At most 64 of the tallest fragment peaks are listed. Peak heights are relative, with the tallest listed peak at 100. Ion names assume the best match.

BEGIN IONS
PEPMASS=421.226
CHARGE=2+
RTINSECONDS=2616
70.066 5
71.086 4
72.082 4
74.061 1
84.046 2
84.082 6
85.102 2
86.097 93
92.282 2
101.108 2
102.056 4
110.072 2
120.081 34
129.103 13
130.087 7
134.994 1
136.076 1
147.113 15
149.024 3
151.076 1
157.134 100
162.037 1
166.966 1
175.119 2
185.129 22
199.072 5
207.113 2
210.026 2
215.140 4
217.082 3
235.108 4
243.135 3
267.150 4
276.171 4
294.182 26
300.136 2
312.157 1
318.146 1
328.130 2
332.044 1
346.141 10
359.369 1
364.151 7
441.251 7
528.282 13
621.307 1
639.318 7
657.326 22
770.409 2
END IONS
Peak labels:
147.113	y1 +K
294.182	y2 +F
441.251	y3 +F
528.282	y4 +S
657.326	y5 +E
770.409	y6 +L
185.129	b2 +AL
129.103	y1-H2O
130.087	y1-NH3
276.171	y2-H2O
639.318	y5-H2O
157.134	a2
199.072	int. ES-H2O
207.113	int. SF-CO
215.140	int. LE-CO
217.082	int. ES
235.108	int. SF
243.135	int. LE
346.141	int. ESF-H2O
364.151	int. ESF
84.046	imm. E-H2O
84.082	imm. K-NH3
86.097	imm. L/I
101.108	imm. K
102.056	imm. E
120.081	imm. F
Best hit: ALESFFK, 0.99
Formula: C41H60N8O11
Explained intensity: 90%
Residues whose order the peaks leave open: none

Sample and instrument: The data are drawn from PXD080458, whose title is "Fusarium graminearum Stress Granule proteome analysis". The sample was taken from Fusarium graminearum. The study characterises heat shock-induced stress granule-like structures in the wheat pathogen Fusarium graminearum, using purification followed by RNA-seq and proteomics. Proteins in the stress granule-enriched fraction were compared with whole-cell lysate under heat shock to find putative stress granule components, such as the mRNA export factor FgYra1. The sample: extract: stress granule-enriched fraction. Proteins were proteolysed with trypsin. Recorded on Q Exactive.